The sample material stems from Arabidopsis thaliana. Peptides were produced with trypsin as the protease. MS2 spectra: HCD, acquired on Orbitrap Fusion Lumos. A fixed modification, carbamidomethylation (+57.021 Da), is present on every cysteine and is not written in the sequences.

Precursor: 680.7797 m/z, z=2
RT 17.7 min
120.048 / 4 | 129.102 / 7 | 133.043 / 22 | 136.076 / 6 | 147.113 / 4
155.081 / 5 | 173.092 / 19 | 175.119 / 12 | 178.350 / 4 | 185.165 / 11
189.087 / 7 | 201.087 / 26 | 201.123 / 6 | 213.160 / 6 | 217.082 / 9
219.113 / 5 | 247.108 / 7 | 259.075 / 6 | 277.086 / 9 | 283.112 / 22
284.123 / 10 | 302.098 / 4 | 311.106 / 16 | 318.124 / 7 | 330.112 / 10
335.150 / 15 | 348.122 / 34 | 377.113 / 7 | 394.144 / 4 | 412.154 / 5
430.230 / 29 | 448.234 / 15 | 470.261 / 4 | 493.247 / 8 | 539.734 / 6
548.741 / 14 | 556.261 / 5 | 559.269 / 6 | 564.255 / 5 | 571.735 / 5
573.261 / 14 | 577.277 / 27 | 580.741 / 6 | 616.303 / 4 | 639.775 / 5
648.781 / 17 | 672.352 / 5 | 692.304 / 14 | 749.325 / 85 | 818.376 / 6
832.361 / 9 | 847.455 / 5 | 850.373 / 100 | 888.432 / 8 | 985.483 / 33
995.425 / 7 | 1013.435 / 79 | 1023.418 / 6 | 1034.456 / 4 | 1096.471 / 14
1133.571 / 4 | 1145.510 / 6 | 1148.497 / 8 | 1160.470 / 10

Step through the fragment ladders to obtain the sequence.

Precursor (2+) at m/z 680.7797: neutral mass 1359.545 Da.

In the y series, reading runs from the C-terminus and begins at water plus a proton (19.018):
y1 175.119: +156.101 = R
y2 335.150: +160.031 = C(+57.02)
y3 448.234: +113.084 = L/I
y4 577.277: +129.043 = E
y5 692.304: +115.027 = D
y6 749.325: +57.021 = G
y7 850.373: +101.048 = T
y8 1013.435: +163.062 = Y
y9 1160.470: +147.035 = M(+15.99)
Step from the final y ion to the whole peptide (MH+): 200.08 = a gap that fits A + E (order open)

For the b series, read from the N-terminus and start from a proton (1.007):
b2 201.087: +200.080 = a gap that fits A + E (order open)
b3 348.122: +147.035 = M(+15.99)

The steps fix [200.080 Da]M[Oxidation]YTGDELCR, where a mass stands for residues that they leave open. L stands for leucine or isoleucine, which have the same mass.

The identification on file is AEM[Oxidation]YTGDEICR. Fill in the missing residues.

200.080: AE, 200.080 by calculation
Peptide mass: 1359.544 Da (calculated).

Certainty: 0.99
Peak assignments:
| m/z | ion |
|---|---|
| 175.119 | y1 |
| 335.150 | y2 |
| 448.234 | y3 |
| 577.277 | y4 |
| 692.304 | y5 |
| 749.325 | y6 |
| 850.373 | y7 |
| 1013.435 | y8 |
| 1160.470 | y9 |
| 580.741 | y9(2+) |
| 201.087 | b2 |
| 348.122 | b3 |
| 318.124 | y2-NH3 |
| 559.269 | y4-H2O |
| 832.361 | y7-H2O |
| 995.425 | y8-H2O |
| 1096.471 | y9-CH4SO |
| 548.741 | y9-CH4SO(2+) |
| 571.735 | y9-H2O(2+) |
| 284.123 | b3-CH4SO |
| 330.112 | b3-H2O |
| 173.092 | a2 |
| 648.781 | precursor-CH4SO(2+) |
| 259.075 | EM[Oxidation]-H2O internal |
| 277.086 | EM[Oxidation] internal |
| 283.112 | M[Oxidation]Y-CO internal |
| 302.098 | GDE internal |
| 311.106 | M[Oxidation]Y internal |
| 394.144 | M[Oxidation]YT-H2O internal |
| 412.154 | M[Oxidation]YT internal |
| 133.043 | immonium C(cam) |
| 136.076 | immonium Y |